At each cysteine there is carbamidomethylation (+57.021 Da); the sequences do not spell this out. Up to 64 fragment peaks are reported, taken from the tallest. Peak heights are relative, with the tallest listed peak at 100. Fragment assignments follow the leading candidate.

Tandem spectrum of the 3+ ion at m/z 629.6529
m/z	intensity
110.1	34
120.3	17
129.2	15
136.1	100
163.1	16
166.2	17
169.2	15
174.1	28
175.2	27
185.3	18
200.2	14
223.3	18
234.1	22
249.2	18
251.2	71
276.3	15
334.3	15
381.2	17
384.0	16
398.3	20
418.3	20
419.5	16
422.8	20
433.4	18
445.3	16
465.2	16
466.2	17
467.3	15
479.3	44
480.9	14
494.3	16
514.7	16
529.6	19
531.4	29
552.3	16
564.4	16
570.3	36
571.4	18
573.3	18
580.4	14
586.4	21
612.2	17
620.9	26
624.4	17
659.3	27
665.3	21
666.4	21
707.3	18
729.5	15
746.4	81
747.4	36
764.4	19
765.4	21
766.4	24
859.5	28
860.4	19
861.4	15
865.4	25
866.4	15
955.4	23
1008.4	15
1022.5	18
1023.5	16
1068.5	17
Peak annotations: {"y1": 175.2, "y3": 418.3, "y4": 531.4, "y6": 746.4, "y7": 859.5, "y8": 1022.5, "b5": 570.3, "b6 2+": 334.3, "b7": 766.4, "b7 2+": 384.0, "b8": 865.4, "b8 2+": 433.4, "b5-H2O": 552.3, "a2": 249.2, "y5 or y11 2+": 659.3, "imm(H)": 110.1, "imm(Y)": 136.1, "y6 13C": 747.4, "y7 13C": 860.4, "b8 13C": 866.4}
What it could be: {"EM[Oxidation]HGVPVVYLSQLNER": 0.99}
Formula: C82H131N23O26S; Backbone bonds with an ion: 9 of 15; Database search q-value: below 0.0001; Observed mass: 1885.937 Da; Residues the ladder does not order: E1-V5, S11-Q12, N14-E15

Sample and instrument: Material from Salmonella phage SPN3US was analysed. Recorded for this sample: material: cells; medium: M9CA medium with glucose. Protease for the digest: trypsin. For these measurements the instrument was Orbitrap Fusion Lumos. Low-resolution MS/MS; allow 0.5 m/z on fragment masses.